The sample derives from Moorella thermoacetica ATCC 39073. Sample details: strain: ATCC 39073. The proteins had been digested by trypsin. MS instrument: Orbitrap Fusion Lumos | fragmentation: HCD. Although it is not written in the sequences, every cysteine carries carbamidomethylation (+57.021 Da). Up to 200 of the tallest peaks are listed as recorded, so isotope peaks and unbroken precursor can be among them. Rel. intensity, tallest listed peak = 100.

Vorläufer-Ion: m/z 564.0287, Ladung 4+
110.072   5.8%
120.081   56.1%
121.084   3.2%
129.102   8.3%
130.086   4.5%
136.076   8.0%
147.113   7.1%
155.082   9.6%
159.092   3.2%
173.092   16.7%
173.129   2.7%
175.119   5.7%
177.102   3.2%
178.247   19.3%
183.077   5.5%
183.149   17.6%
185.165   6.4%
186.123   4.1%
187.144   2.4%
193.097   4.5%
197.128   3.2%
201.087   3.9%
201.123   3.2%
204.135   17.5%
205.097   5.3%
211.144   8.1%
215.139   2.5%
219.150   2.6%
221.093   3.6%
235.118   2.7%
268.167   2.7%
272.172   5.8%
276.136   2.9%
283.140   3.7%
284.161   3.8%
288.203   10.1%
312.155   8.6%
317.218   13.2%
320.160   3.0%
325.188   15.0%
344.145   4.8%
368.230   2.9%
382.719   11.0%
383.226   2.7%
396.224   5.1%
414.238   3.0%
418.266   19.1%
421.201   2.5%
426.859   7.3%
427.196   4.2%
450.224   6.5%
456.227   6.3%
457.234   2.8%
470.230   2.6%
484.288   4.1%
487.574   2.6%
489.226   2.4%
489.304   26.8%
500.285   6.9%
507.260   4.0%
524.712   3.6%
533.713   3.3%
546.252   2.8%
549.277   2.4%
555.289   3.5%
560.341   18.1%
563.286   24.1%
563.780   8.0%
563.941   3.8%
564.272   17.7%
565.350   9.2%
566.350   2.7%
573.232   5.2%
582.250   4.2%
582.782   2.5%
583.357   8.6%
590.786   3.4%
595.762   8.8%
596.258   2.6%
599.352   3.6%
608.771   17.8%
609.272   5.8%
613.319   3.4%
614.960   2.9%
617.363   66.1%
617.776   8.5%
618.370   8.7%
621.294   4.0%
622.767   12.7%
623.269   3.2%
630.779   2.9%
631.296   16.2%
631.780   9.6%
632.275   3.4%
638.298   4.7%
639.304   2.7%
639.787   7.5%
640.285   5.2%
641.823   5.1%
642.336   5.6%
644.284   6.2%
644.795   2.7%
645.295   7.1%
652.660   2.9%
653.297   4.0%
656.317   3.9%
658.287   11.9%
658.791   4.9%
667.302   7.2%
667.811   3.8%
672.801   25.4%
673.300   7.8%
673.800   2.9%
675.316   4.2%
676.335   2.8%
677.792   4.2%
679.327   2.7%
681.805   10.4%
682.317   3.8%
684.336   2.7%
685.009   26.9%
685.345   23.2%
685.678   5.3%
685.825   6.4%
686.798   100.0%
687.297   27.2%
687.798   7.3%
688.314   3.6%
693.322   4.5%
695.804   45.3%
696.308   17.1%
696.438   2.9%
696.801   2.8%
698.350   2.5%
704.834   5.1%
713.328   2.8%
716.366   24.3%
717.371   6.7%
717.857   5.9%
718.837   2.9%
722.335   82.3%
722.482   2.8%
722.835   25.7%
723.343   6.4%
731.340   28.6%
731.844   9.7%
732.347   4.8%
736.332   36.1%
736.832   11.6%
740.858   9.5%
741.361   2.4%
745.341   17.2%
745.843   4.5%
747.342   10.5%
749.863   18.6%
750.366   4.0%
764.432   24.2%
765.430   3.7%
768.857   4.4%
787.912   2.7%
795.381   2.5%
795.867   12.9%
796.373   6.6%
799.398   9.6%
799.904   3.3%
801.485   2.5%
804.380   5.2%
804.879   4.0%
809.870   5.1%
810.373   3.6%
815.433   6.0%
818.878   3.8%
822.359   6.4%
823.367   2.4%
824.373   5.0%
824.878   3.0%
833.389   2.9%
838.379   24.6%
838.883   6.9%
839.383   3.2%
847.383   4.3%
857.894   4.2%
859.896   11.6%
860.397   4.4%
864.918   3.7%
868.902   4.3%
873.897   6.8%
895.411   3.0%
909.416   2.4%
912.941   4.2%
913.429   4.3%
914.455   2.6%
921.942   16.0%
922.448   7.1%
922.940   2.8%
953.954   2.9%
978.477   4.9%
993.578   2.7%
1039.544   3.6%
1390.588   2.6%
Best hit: EAPINMVESGPVAGVFGAATLGK and a calcium ion in place of two protons (+37.947 Da), position not fixed by the fragments [90%]
Fragment assignments: 120.081 imm F, 121.084 imm F iso1, 129.102 y1-H2O+, 130.086 y1-NH3+, 147.113 y1+, 173.092 a2+, 183.077 b2-H2O+, 186.123 y2-H2O+, 201.087 b2+, 201.123 y4-NH3++, 204.135 y2+, 268.167 int(PVA), 276.136 int(FGA), 317.218 y3+, 325.188 int(PIN), 382.719 y8++, 396.224 int(APIN), 418.266 y4+, 456.227 int(PINM), 457.234 int(PINM) iso1, 489.304 y5+, 507.260 b5-H2O+, 560.341 y6+, 599.352 y7-H2O+, 617.363 y7+, 618.370 y7+ iso1, 638.298 b6-H2O+, 639.304 b6-H2O+ iso1, 740.858 y16-H2O++, 741.361 y16-H2O++ iso1, 749.863 y16++, 750.366 y16++ iso1, 764.432 y8+, 765.430 y8+ iso1, 799.398 y17++, 799.904 y17++ iso1, 864.918 y18++, 912.941 y19-H2O++, 913.429 y19-NH3++, 921.942 y19++, 922.448 y19++ iso1, 978.477 y20++